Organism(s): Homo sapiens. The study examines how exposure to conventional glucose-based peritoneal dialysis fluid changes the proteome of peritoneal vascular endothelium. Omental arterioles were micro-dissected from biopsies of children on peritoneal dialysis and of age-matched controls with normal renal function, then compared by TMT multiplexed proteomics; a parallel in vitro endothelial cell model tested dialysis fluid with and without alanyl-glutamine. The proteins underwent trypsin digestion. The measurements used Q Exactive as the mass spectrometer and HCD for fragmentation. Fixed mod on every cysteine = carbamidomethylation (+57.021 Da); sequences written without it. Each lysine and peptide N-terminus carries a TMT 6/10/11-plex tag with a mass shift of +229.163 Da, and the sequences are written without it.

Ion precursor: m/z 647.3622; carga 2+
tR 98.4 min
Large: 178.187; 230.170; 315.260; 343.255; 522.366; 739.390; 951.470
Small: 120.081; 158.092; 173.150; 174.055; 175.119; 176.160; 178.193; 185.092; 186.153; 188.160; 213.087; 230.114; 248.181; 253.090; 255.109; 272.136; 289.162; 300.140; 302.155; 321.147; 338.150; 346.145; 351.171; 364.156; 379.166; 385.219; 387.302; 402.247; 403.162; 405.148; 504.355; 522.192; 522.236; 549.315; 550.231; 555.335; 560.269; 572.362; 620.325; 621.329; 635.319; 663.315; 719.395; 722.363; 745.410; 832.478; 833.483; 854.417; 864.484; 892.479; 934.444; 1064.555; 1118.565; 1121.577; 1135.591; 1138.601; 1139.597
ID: IPDW[+3.9949]FLNR, probable
Molecular formula: C58[13C]4H93N14[15N]O15
Precursor mass error: +1.4 ppm
Cleavages seen: 7 of 7
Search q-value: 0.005
Taxon: Homo sapiens
Residues whose order the peaks leave open: none
Peak annotations: 120.081 [imm F]; 158.092 [y1-NH3+]; 175.119 [y1+]; 185.092 [int(PD-CO)]; 213.087 [int(PD)]; 230.170 [tag ion]; 272.136 [y2-NH3+]; 289.162 [y2+]; 315.260 [a1+]; 338.150 [int(W[+3.9949]F)]; 343.255 [b1+]; 385.219 [y3-NH3+]; 402.247 [y3+]; 403.162 [int(PDW[+3.9949])]; 549.315 [y4+]; 550.231 [int(PDW[+3.9949]F)]; 555.335 [b3+]; 663.315 [int(PDW[+3.9949]FL)]; 722.363 [y5-NH3+]; 739.390 [y5+]; 745.410 [b4+]; 854.417 [y6+]; 864.484 [a5+]; 892.479 [b5+]; 934.444 [y7-NH3+]; 951.470 [y7+]